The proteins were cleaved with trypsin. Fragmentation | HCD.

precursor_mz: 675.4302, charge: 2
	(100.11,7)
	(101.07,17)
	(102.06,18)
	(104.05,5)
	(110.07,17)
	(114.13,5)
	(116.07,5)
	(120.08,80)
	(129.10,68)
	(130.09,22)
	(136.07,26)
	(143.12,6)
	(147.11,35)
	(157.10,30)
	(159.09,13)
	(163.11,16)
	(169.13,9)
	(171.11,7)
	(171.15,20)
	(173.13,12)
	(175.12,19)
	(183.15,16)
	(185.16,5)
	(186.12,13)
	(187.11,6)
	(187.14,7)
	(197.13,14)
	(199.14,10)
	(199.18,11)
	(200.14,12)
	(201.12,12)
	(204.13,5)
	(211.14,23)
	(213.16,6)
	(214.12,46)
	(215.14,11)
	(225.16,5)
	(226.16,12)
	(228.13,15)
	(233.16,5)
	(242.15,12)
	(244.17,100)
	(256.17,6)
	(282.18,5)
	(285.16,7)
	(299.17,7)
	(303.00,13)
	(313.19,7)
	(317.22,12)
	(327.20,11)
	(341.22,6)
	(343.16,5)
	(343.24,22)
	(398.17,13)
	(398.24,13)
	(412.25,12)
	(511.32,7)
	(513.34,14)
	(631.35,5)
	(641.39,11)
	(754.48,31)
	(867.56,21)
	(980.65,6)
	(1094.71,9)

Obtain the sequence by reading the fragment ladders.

A precursor at m/z 675.4302 with charge 2+ means a neutral mass of 1348.846 Da.

y series | from C-terminus | start H2O + H+ (19.018):
y1 147.11: +128.09 = K
y2 244.17: +97.06 = P
y3 343.24: +99.07 = V
y5 513.34: +170.10 = a gap that may be A + V, or G + L/I (this step gives no order)
y6 641.39: +128.05 = Q
y7 754.48: +113.09 = L/I
y8 867.56: +113.08 = L/I
y9 980.65: +113.09 = L/I
y10 1094.71: +114.06 = N
Delta mass, final y ion to intact peptide (MH+): 255.14 = a stretch that the mass alone does not identify

b series, read from the N-terminus, beginning at a proton (1.007):
b(n) 157.10: +156.09 = a gap that may be R, or G + V (this step gives no order)
b(n) 256.17: +99.07 = V

Partial sequence: {156.09}VNLLLQ{170.10}VPK. Leu and Ile weigh the same, so both are written L.

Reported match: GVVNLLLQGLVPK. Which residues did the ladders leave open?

156.09 = GV (calculated 156.090)
170.10 = GL (calculated 170.106)
Its calculated mass is 1348.844 Da, and the precursor gives 1348.846.

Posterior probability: 99%
Matched peaks: imm. Q = 101.07, a2 = 129.10, y1-NH3 = 130.09, y1 = 147.11, b2 = 157.10, y2-H2O = 226.16, y2 = 244.17, b3 = 256.17, internal-LQG = 299.17, internal-VVN = 313.19, internal-VNL = 327.20, internal-NLL = 341.22, y3 = 343.24, internal-QGLV = 398.24, internal-LLQG = 412.25, y5 = 513.34, y6 = 641.39, y7 = 754.48, y8 = 867.56, y9 = 980.65, y10 = 1094.71